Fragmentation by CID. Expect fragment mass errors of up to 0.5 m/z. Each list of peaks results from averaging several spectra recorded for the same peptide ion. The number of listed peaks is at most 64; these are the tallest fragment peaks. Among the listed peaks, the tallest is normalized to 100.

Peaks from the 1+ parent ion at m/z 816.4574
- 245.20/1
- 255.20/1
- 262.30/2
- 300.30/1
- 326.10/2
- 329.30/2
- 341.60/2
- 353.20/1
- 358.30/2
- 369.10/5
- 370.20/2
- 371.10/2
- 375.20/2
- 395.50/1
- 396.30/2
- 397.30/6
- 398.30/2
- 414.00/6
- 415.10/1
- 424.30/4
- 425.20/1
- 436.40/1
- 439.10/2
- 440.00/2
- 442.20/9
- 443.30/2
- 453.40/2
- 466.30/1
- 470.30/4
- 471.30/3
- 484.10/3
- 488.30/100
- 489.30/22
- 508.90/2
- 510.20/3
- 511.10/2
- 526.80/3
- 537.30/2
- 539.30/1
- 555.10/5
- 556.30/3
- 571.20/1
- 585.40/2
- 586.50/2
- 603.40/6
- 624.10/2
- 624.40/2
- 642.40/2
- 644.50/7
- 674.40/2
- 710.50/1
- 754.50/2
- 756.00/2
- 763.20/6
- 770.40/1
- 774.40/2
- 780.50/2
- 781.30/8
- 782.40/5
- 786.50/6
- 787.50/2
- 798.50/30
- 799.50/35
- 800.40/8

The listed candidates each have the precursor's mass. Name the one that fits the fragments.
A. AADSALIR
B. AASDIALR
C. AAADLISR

Option C.

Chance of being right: 99%
Identified fragments: 442.20 -> b5, 443.30 -> b5 M+1, 488.30 -> y4, 489.30 -> y4 M+1, 798.50 -> precursor-18, 799.50 -> precursor-17